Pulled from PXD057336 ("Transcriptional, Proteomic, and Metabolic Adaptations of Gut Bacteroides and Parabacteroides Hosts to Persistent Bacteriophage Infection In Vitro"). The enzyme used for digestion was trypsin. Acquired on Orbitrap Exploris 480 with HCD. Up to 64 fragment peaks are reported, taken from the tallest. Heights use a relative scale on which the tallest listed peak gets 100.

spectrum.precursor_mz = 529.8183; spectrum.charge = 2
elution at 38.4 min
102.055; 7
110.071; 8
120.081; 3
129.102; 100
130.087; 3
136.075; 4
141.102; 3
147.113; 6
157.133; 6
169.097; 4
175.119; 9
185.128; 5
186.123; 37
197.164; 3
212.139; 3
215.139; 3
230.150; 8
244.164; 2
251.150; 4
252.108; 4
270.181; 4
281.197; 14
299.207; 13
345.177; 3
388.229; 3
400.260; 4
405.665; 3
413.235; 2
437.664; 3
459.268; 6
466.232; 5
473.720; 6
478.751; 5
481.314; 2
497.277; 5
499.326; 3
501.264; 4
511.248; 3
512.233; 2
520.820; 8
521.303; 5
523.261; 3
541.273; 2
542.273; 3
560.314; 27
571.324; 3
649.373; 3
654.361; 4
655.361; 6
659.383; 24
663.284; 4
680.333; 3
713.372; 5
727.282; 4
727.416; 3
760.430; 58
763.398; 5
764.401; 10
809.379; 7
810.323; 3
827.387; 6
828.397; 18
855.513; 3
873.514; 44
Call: GKLTVTAVNR
ID confidence: 75%
Next best: GKITVTAVNR (confidence 25%)
The I/L forms fit the peaks equally well.
Ion assignments, taking the likeliest candidate: 175.12 is y1, 388.23 is y3, 459.27 is y4, 560.31 is y5, 659.38 is y6, 760.43 is y7, 873.51 is y8, 186.12 is b2, 299.21 is b3, 499.33 is b5, 169.10 is b2-17, 281.20 is b3-18, 481.31 is b5-18, 521.30 is precursor-17^2, 215.14 is internal LT